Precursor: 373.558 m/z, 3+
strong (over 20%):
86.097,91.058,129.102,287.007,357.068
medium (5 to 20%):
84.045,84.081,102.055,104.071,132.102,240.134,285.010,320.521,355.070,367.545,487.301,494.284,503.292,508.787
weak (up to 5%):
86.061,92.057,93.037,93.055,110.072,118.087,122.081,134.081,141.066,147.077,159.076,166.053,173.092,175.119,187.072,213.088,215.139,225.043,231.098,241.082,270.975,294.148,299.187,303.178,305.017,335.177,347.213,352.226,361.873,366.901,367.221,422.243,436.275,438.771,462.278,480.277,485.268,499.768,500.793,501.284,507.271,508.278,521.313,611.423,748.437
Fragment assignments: 84.045 -> imm. E-H2O, 84.081 -> imm. K-NH3, 86.097 -> imm. L/I, 102.055 -> imm. E, 166.053 -> y1, 215.139 -> a2, 294.148 -> y2, 352.226 -> prec-CH4SO+++, 422.243 -> y3, 438.771 -> y7++, 485.268 -> b4, 494.284 -> y8-H2O++, 503.292 -> y8++, 521.313 -> y4, 748.437 -> y6
Possible identities: {"IEKNIVKKM(+15.99)": "very high, 99%"}
Monoisotopic mass: 1117.6529 Da | Matched intensity: 27% | Bonds covered: 8 of 8 | Precursor neutral mass: 1117.652 Da | Residues the ladder does not order: none

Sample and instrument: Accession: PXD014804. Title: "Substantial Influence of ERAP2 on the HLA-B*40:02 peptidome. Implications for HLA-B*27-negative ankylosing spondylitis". The sample comes from Homo sapiens. The study asks how the aminopeptidase ERAP2 shapes the peptide repertoire presented by HLA-B*40:02, an MHC class I allele linked to ankylosing spondylitis. HLA-B*40:02-bound peptides from wild-type and CRISPR ERAP2-knockout C1R-B*40:02 transfectant cells were compared by label-free quantitative LC-MS/MS, with three independent preparations per cell line. Conditions of this sample: strain: HMy2.C1R transfected with HLA-B*40:02; material: B lymphoblastoid cells; extract: HLA class I-bound peptides (W6/32 immunoaffinity, acid elution). No protease was used to prepare these peptides. The instrument in this experiment was Q Exactive; ions were fragmented by HCD.